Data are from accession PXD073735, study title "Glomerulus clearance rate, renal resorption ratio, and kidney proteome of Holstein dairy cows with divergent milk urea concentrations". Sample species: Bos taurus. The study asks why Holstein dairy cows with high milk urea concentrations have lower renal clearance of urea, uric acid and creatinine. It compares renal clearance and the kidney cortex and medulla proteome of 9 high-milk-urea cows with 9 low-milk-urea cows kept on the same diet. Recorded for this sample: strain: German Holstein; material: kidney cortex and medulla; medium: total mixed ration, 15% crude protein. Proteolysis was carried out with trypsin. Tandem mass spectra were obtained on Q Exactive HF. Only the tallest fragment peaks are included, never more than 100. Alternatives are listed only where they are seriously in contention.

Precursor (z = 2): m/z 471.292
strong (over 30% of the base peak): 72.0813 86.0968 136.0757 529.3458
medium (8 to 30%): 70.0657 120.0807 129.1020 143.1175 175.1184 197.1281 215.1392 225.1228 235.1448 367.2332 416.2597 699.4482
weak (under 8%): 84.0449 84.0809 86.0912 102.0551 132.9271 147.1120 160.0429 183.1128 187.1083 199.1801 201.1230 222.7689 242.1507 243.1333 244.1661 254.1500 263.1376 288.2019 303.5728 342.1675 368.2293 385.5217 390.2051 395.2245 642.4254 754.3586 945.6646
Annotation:
mz,ion
175.1184,y1 +R
288.2019,y2 +L
416.2597,y3 +Q
529.3458,y4 +L
642.4254,y5 +I
699.4482,y6 +G
243.1333,b2 +EL
225.1228,b2-H2O
395.2245,b4-H2O
102.0551,a1
215.1392,a2
242.1507,int. LQ
84.0449,imm E-H2O
86.0968,imm L/I
Leading candidate: ELGILQLR, probability 99%
PTMs: none
Elemental formula: C42H76N12O12
Matched intensity: 47%
Backbone bonds with an ion: 6 of 7
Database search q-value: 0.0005
From protein: Tetratricopeptide repeat protein 39B (TTC39B, A0A3Q1M9K0)
Location: 294-301
Species: Bos taurus
Measured neutral mass: 940.569 Da
Order not fixed by the main ion series: E1-L2